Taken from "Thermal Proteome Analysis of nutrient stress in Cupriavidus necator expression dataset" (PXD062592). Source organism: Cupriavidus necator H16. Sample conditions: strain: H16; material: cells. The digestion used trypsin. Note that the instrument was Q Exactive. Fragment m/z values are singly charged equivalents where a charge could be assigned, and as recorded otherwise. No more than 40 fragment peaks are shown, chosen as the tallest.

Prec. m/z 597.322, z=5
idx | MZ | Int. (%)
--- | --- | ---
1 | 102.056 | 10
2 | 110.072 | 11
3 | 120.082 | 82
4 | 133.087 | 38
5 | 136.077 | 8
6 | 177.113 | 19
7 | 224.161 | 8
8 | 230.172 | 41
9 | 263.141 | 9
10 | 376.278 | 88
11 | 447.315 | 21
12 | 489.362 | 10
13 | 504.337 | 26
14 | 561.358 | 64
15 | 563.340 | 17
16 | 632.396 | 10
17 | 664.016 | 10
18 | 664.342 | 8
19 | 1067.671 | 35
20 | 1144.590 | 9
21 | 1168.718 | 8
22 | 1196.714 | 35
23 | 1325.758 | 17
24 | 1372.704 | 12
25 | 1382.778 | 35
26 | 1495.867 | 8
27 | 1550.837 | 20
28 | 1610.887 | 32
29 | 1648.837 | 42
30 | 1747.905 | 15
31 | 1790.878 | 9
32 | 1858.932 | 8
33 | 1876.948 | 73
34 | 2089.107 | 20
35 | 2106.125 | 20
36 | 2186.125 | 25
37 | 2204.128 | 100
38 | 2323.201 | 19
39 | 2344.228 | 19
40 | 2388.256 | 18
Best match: (+229.16)-LGYFK(+229.16)EEGLDVEIVDFAGGAK(+229.16), carrying a calcium ion in place of two protons (+37.947 Da) at an undetermined site
Certainty: good
Alternatives: n/a
Observed mass: 2981.574 Da
Ions assigned: 102.056 is Imm-E; 120.082 is Imm-F; 136.077 is Imm-Y; 224.161 is y2^2; 230.172 is whole tag; 376.278 is y1; 447.315 is y2; 504.337 is y3; 561.358 is y4; 563.340 is b3; 632.396 is y5; 1067.671 is b5; 1168.718 is a6; 1196.714 is b6; 1325.758 is b7; 1372.704 is y11; 1382.778 is b8; 1495.867 is b9; 1610.887 is b10; 1858.932 is b12-H2O; 1876.948 is b12; 2089.107 is b14; 2186.125 is b15-H2O; 2204.128 is b15